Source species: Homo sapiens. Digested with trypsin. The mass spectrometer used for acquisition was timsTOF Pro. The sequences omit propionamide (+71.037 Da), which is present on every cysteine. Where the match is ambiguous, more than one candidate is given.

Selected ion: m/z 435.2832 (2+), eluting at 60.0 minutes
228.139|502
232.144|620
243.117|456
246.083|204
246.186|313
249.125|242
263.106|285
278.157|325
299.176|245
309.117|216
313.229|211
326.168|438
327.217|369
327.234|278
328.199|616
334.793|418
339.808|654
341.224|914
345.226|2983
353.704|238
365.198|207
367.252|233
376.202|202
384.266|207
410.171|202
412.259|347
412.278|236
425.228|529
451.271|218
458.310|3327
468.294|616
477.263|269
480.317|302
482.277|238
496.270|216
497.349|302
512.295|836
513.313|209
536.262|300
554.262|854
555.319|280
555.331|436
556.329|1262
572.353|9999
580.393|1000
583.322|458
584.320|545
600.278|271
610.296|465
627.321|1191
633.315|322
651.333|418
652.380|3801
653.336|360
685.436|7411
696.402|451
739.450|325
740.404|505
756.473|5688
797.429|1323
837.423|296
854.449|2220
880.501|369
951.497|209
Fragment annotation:
232.144,y2
327.217,y3-H2O
328.199,y3-NH3
345.226,y3
412.259,b4
458.310,y4
555.319,y5-NH3
572.353,y5
685.436,y6
739.450,y7-NH3
756.473,y7
Proposed peptide: LAINILGR (confidence 99%)
Calculated monoisotopic mass: 868.5494 Da; Mass error: +2.8 ppm; Explained intensity: 53%; Cleavages seen: 6 of 7; Species: Homo sapiens; Termini: one end was not made by the enzyme